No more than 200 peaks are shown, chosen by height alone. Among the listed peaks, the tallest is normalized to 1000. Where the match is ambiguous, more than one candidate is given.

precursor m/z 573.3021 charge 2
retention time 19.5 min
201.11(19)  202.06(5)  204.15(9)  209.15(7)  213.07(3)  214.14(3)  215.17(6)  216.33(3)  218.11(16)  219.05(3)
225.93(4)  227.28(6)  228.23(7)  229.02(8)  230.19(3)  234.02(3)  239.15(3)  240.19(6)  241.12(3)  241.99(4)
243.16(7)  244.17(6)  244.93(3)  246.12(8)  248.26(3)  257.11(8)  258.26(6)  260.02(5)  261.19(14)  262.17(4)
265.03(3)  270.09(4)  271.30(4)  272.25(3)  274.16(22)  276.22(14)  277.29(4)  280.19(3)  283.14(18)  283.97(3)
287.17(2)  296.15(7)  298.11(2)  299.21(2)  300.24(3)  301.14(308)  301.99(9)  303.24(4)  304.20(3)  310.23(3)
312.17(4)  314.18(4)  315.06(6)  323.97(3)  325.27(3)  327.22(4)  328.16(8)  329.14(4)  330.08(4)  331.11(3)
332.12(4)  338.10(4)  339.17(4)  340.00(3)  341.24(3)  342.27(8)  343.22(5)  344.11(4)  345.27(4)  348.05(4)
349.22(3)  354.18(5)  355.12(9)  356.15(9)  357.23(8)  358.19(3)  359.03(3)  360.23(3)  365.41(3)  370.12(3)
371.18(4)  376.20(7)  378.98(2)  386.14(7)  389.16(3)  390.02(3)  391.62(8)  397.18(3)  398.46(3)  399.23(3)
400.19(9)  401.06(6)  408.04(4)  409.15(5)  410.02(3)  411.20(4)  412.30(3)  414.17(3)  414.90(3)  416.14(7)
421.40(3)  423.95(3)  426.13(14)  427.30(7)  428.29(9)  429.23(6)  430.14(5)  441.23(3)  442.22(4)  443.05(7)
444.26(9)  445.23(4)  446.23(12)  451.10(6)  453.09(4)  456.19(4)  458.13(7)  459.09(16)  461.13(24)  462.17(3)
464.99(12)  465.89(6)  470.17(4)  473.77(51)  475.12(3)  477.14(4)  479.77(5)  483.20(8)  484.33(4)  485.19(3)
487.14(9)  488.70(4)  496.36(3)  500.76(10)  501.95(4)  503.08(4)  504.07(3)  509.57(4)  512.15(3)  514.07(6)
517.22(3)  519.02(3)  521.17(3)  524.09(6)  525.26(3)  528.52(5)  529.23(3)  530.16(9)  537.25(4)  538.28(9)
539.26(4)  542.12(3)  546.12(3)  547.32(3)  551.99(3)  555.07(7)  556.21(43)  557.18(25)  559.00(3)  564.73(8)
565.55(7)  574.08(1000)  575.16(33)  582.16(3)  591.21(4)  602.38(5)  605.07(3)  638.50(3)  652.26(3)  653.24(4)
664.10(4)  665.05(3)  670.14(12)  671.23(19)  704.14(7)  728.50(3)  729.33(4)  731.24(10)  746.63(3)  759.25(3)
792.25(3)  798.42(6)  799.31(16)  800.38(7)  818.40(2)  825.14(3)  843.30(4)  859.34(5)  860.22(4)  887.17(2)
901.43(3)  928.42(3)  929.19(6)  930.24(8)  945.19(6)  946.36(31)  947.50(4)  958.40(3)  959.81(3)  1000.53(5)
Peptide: SIFKDEAHAK (90%)
Mods: none
Matched intensity: 2%
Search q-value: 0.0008
Protein: Uncharacterized protein YtxK (ytxK, P37876)
Measured neutral mass: 1144.590 Da
Order not shown by the fragments: S1-E6, A9-K10
Fragment annotation: 218.11 -> y(2) | 459.09 -> b(4)-NH3 | 426.13 -> y(4) | 355.12 -> y(3) | 458.13 -> b(4)-H2O

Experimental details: The analysed material came from Bacillus subtilis subsp. subtilis NCIB 3610 = ATCC 6051 = DSM 10. Cell pellets lysed in 6 M guanidine HCl with heating, methanol precipitation, reduction/alkylation (TCEP/CAA) in urea, overnight trypsin digestion, Strata-X desalting; peptides analysed by nanoLC-MS/MS on Orbitrap instruments. Conditions of this sample: strain: NCIB 3610; material: pellicle biofilm cells; time: 28 h. Enzymatic digestion was performed using trypsin. The method of fragmentation was HCD. Fragments were measured at unit resolution, so match them within 0.5 m/z.